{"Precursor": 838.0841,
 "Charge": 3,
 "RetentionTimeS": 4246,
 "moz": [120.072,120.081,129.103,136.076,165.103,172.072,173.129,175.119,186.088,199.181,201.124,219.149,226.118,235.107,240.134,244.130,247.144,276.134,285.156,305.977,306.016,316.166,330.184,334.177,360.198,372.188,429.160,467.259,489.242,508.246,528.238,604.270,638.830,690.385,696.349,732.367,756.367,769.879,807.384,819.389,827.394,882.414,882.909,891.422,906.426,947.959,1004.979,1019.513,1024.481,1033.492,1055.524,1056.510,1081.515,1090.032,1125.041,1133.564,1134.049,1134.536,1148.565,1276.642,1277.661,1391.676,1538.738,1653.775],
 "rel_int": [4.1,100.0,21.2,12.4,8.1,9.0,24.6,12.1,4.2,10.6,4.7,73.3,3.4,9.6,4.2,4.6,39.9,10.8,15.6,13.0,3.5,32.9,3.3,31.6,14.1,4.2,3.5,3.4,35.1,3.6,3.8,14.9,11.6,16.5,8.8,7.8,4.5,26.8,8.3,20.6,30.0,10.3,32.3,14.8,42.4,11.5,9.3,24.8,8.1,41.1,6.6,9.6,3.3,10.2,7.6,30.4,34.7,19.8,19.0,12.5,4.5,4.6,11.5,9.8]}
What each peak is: y1 (175.119) | y3 (360.198) | y4 (489.242) | y5 (604.270) | y6 (732.367) | y7 (819.389) | y8 (906.426) | y9 (1019.513) | y10 (1148.565) | y11 (1276.642) | y11++ (638.830) | y12 (1391.676) | y12++ (696.349) | y13 (1538.738) | y13++ (769.879) | y14 (1653.775) | y14++ (827.394) | y15++ (891.422) | y16++ (947.959) | y17++ (1004.979) | y18++ (1033.492) | y19++ (1090.032) | y20++ (1133.564) | b2 (247.144) | b3 (334.177) | y15-NH3++ (882.909) | y18-H2O++ (1024.481) | y19-NH3++ (1081.515) | y20-NH3++ (1125.041) | b3-H2O (316.166) | b16-NH3++ (882.414) | a2 (219.149) | int GN (172.072) | int SI-CO (173.129) | int GQ (186.088) | int SI (201.124) | int FS (235.107) | int DK (244.130) | int IGN (285.156) | int SIGN (372.188) | imm(F) (120.081)
Candidate peptides: {"VFSIGNIQN[Deamidated]FDKEISSKDEGQR": "99%"}
Modifications: deamidation on N9; Molecular formula: C108H170N30O39; Theoretical neutral mass: 2511.2241 Da; Matched intensity: 80%; Source protein: Oxidoreductase (CD630_16230, Q186H7); Taxon: Clostridioides difficile; Neutral mass: 2511.230 Da; Residues the ladder does not order: V1-F2, G20-Q21

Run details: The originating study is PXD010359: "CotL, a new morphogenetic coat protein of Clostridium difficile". Sample: Clostridioides difficile 630. The proteins had been digested by trypsin. MS instrument: Q Exactive HF | fragmentation: HCD.